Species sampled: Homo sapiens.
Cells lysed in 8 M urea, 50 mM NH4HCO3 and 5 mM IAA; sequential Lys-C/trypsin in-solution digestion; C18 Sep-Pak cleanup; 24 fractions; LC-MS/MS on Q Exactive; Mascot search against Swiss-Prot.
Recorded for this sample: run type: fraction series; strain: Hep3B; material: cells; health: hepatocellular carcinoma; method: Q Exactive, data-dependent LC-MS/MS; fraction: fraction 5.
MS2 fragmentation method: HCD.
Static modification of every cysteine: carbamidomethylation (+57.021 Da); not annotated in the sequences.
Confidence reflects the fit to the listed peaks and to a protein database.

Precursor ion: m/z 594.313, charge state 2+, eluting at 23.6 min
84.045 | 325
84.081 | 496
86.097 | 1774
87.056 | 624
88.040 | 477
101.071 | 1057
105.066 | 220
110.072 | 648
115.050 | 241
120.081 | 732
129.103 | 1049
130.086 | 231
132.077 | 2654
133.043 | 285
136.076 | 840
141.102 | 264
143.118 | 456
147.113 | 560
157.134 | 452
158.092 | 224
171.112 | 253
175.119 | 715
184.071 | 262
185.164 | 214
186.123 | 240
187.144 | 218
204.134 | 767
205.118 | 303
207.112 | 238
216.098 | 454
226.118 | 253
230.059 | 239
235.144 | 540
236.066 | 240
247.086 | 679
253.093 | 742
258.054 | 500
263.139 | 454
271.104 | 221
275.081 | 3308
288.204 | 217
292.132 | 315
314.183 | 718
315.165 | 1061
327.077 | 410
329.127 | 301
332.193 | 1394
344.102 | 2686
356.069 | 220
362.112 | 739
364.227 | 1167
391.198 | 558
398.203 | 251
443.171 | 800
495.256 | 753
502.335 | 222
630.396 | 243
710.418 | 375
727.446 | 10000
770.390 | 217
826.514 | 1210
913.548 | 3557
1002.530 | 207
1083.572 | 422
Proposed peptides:
#1 NCSVPQTILR, 0.99
Modifications: only the fixed ones; Chemical formula: C49H86N16O16S; Bond coverage: 7 of 9; Measured neutral mass: 1186.611 Da; Residues whose order the peaks leave open: N1-C2, T7-I8
Ions assigned:
84.045 imm. Q-NH3
86.097 imm. L/I
87.056 a1
101.071 imm. Q
133.043 imm. C(cam)
158.092 y1-NH3
175.119 y1
226.118 internal PQ
247.086 a2
258.054 b2-NH3
275.081 b2
288.204 y2
344.102 b3-H2O
362.112 b3
364.227 y6++
443.171 b4-H2O
502.335 y4
630.396 y5
710.418 y6-NH3
727.446 y6
826.514 y7
913.548 y8